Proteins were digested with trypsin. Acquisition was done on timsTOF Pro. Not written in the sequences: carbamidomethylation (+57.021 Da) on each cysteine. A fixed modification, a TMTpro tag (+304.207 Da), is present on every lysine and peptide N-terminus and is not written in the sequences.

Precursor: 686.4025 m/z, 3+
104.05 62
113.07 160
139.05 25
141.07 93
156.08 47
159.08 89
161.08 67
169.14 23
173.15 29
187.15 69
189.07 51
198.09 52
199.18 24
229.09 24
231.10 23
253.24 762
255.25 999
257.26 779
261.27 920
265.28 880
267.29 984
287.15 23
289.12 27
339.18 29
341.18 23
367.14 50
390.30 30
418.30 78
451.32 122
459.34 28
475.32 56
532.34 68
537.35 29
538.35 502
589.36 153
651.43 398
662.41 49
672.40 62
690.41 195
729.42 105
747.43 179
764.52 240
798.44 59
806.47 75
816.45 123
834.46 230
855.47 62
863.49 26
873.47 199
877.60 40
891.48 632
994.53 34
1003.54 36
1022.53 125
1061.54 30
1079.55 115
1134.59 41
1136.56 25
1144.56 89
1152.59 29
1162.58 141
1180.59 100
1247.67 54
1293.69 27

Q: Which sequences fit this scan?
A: LGGGTGSGMGTLLISK - 99%

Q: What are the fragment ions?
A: 891.48 = b8, 538.35 = y2, 651.43 = y3, 764.52 = y4, 834.46 = b7, 873.47 = b8-H2O, 690.41 = b5, 747.43 = b6, 589.36 = b4, 1162.58 = b11-H2O, 1022.53 = b9, 816.45 = b7-H2O, 451.32 = y1, 1079.55 = b10, 729.42 = b6-H2O, 1180.59 = b11, 418.30 = b1, 806.47 = a7, 532.34 = b3, 104.05 = imm M, 672.40 = b5-H2O, 475.32 = b2, 662.41 = a5, 877.60 = y5, 994.53 = a9, 390.30 = a1, 1061.54 = b10-H2O, 1152.59 = a11, 863.49 = a8

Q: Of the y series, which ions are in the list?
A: y1, y2, y3, y4 and y5.